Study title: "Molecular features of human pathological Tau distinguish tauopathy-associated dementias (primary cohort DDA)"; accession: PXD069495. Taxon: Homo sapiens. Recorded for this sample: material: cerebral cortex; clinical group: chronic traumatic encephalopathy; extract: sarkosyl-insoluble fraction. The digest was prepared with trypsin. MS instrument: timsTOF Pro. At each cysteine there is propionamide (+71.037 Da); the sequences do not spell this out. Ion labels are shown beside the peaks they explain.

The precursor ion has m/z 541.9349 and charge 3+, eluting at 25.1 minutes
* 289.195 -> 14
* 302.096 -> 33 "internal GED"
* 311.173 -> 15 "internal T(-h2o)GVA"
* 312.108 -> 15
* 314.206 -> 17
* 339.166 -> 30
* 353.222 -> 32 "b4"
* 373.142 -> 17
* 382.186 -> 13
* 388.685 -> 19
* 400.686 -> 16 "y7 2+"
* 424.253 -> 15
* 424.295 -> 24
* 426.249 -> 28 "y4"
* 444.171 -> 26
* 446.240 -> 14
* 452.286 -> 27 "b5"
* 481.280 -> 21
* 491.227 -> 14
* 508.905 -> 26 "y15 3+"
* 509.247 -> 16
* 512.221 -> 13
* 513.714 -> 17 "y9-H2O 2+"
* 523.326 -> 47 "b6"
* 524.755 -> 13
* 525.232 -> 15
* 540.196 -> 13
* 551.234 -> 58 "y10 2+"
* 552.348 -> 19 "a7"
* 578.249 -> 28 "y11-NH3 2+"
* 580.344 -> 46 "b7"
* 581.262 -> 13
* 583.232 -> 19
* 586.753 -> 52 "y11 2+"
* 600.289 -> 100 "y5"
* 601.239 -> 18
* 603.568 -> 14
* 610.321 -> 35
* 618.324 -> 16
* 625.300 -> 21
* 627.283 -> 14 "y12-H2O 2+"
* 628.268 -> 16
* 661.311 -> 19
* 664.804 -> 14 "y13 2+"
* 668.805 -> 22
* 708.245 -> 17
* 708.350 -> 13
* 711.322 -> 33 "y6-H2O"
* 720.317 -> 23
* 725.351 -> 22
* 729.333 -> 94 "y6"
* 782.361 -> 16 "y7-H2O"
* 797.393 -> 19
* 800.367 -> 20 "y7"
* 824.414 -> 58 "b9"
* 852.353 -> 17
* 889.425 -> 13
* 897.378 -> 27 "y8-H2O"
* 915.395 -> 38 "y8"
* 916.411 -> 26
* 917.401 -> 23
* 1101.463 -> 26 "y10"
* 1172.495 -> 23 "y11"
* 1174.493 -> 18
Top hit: VLT(-h2o)GVAGEDAECHAAK
Match confidence: 75%
Observed mass: 1622.783 Da